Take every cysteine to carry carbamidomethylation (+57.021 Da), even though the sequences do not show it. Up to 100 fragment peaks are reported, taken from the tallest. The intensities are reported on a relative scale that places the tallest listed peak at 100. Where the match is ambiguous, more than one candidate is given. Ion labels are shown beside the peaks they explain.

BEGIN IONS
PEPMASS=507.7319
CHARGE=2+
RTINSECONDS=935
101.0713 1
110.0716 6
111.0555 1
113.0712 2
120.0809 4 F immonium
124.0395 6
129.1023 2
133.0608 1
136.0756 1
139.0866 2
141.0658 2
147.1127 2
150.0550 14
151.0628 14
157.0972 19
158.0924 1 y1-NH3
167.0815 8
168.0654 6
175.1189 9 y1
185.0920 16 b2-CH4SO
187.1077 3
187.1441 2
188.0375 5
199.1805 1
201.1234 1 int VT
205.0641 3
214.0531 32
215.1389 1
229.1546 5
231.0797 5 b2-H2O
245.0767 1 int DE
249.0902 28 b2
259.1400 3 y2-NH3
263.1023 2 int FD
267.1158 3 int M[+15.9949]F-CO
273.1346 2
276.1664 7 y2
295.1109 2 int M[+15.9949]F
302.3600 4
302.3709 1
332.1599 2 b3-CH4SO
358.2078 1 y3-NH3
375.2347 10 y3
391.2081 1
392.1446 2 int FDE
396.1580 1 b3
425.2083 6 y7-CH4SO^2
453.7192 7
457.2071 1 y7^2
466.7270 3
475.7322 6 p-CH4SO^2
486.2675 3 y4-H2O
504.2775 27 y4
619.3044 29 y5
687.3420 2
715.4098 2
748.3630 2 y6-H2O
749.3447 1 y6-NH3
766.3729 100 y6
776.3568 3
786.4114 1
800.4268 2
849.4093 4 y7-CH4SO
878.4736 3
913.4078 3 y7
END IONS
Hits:
- TM[+15.9949]FDEVTR (confidence 0.99)
Elemental formula: C42H67N11O16S | Explained intensity: 62% | Bonds covered: 7 of 7 | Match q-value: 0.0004 | Organism: Legionella pneumophila | Neutral mass: 1013.449 Da

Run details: The specimen is from Legionella pneumophila. Sucrose gradient membrane fractionation into 12 fractions, optional 8 M urea extraction, SDS-PAGE, in-gel trypsin/chymotrypsin digestion; Easy-nLC 1200 reversed phase 57 or 87 min gradient, Q Exactive HF data-dependent HCD. The peptides result from digestion with trypsin. MS2 fragmentation method: HCD.